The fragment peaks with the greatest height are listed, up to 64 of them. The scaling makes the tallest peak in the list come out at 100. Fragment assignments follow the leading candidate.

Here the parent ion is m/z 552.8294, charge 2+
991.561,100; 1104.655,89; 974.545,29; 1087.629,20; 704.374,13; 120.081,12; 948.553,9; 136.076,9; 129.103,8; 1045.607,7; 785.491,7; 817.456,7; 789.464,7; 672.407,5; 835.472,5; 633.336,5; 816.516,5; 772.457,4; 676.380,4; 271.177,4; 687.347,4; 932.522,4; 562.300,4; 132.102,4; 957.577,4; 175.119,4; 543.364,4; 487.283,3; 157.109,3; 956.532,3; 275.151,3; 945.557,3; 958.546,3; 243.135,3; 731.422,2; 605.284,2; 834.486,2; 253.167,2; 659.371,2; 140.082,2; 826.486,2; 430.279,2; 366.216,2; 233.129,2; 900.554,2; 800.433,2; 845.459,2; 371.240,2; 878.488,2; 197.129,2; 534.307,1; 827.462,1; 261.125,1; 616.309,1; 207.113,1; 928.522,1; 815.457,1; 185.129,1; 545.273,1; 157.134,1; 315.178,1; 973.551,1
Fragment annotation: y1 at 132.102; immonium Y at 136.076; y2-NH3 at 271.177; b8 2+ at 487.283; a4 at 534.307; y5 at 543.364; b4-NH3 at 545.273; b4 at 562.300; b5-NH3 at 616.309; b5 at 633.336; y6 at 672.407; a6 at 676.380; b6-NH3 at 687.347; b6 at 704.374; y7 at 785.491; a7 at 789.464; b7-NH3 at 800.433; b7 at 817.456; y8 at 948.553; b8-NH3 at 956.532; b8 at 973.551; precursor at 1104.655
Peptide: RYLEAALRL
Match confidence: 99%
Calculated monoisotopic mass: 1103.6451 Da
Precursor error: -0.8 ppm
Matched intensity: 43%
Bond coverage: 8 of 8
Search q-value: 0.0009
Source protein: Endoplasmic reticulum protein SC65 (P3H4, Q92791)
Residues the ladder does not order: none

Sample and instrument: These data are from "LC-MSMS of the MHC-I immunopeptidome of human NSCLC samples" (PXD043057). The sample was taken from Homo sapiens. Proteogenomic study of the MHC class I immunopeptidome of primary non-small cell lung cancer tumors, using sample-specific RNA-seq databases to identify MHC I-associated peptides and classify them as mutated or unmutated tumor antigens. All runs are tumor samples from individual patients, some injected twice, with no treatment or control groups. Sample conditions: material: lung tumor tissue; clinical group: non-small cell lung carcinoma; extract: MHC class I immunoprecipitation (W6/32), eluted peptides. Was there a digestion step? No, the peptides were measured without protease treatment. The data come from orbitrap.